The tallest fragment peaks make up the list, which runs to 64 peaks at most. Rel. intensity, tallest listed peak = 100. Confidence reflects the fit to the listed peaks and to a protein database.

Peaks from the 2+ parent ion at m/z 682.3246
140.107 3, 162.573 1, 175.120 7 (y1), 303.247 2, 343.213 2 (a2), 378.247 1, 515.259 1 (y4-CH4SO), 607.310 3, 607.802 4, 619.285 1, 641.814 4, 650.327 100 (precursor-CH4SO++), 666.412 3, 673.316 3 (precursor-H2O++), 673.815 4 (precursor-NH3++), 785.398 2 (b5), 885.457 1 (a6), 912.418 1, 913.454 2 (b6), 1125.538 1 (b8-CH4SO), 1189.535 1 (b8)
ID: K[+56.0262]WREEQM[+15.9949]ER, 0.35; another sequence or form, 0.65

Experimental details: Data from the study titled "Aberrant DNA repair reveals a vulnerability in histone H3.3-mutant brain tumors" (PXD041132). The sample comes from Homo sapiens. Conditions of this sample: strain: U2OS; material: cells (histone gel bands from total extract). Protease used: trypsin. Instrument and fragmentation method: Q Exactive HF, HCD.